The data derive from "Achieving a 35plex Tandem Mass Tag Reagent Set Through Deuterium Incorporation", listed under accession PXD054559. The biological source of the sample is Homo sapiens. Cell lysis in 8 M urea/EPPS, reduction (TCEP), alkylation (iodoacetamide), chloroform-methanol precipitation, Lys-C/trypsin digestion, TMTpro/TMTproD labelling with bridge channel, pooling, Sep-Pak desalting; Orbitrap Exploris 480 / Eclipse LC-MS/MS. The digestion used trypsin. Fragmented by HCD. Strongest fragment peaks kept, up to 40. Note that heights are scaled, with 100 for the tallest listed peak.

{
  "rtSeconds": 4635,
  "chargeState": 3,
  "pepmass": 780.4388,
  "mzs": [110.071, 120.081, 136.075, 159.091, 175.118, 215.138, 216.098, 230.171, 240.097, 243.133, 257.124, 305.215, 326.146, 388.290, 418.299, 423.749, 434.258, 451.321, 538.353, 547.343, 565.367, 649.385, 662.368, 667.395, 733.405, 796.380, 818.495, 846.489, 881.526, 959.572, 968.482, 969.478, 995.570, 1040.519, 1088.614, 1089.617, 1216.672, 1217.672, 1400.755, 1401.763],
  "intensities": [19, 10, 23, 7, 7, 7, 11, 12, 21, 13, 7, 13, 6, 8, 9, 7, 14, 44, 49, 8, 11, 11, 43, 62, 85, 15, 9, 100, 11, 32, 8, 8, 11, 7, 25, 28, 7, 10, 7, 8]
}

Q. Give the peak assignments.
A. 451.321 is y1 | 538.353 is y2 | 667.395 is y3 | 881.526 is y5 | 995.570 is y6 | 434.258 is b1 | 547.343 is b2 | 662.368 is b3 | 733.405 is b4 | 846.489 is b5 | 959.572 is b6 | 1088.614 is b7 | 1216.672 is b8 | 649.385 is y3-H2O | 818.495 is a5 | 215.138 is int. TI | 216.098 is int. NT | 243.133 is int. LE | 257.124 is int. QQ | 305.215 is intact tag | 1089.617 is b7 isotope | 1217.672 is b8 isotope

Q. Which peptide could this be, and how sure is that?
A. (tmtpro)-ELDALLEQQNTIESK(tmtpro)
Conf.: 99%
Other contenders: nothing close

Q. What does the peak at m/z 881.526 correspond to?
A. That peak, m/z 881.526, is y5: the last 5 residues (TIESK), charge 1+.

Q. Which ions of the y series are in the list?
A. y1, y2, y3, y5 and y6.

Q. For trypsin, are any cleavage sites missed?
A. Zero.